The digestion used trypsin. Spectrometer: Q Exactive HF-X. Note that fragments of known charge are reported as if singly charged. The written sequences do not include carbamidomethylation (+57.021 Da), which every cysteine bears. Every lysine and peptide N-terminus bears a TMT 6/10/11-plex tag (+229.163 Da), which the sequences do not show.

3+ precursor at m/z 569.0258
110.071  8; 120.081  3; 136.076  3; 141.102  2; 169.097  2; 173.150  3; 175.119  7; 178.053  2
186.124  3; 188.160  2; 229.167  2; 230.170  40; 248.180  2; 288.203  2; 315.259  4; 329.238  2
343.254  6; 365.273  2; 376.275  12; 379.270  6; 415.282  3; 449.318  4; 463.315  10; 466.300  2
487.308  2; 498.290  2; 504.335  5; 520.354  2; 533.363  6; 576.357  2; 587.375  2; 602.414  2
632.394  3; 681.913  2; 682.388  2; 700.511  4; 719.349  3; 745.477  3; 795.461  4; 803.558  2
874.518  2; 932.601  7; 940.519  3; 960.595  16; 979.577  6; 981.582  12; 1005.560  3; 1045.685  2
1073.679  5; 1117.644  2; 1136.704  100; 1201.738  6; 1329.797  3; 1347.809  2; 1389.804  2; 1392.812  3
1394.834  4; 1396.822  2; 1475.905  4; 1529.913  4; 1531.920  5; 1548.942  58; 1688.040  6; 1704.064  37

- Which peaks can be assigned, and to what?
  whole tag (230.170), a(1) (315.259), b(1) (343.254), y(1) (376.275), y(2)-NH3 (487.308), y(2) (504.335), y(3) (632.394), y(7)++ (681.913), b(2) (700.511), y(4) (745.477), a(3) (803.558), y(5) (874.518), a(4) (932.601), b(4) (960.595), y(6) (1005.560), a(5) (1045.685), b(5) (1073.679), b(6) (1201.738), b(7) (1329.797)

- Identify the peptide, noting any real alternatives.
  1. IKMELQQK (99%)

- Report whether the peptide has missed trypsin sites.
  1 missed: after K2.

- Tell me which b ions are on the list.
  b1, b2, b4, b5, b6 and b7.

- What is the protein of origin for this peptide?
  Rho guanine nucleotide exchange factor 2 (ARHGEF2, Q92974), residues 593 to 600.

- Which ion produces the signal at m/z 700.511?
  Peak at m/z 700.511, assigned b(2): the first 2 residues (IK), charge 1+.